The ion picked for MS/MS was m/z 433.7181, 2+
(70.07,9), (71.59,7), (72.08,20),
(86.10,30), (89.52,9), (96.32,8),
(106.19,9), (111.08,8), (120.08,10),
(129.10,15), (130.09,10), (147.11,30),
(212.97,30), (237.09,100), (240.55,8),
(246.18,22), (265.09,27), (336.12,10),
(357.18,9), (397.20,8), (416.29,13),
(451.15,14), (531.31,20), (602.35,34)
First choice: C[Trioxidation]LADAVVK
Est. probability: 85%
Other possibilities: something unlisted 15%
Mods: trioxidation on C1
Error: +0.1 ppm
Share of listed intensity explained: 77%
Cleavages seen: 5 of 7
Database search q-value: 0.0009
Protein's organism: Bos taurus
Order not shown by the fragments: C1-L2, A5-V6
Peaks accounted for:
a2+	237.09
y6+	602.35
Imm-L/I	86.10
y1+	147.11
b2+	265.09
y2+	246.18
y5+	531.31
Imm-V	72.08
y1-H2O+	129.10
b4+	451.15
y4+	416.29
y1-NH3+	130.09
b3+	336.12
internal ADAV	357.18

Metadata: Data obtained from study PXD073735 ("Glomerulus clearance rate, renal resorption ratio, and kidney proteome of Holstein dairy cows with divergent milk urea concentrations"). The biological source of the sample is Bos taurus. Peptides were produced with trypsin as the protease. Instrument of acquisition: Q Exactive HF.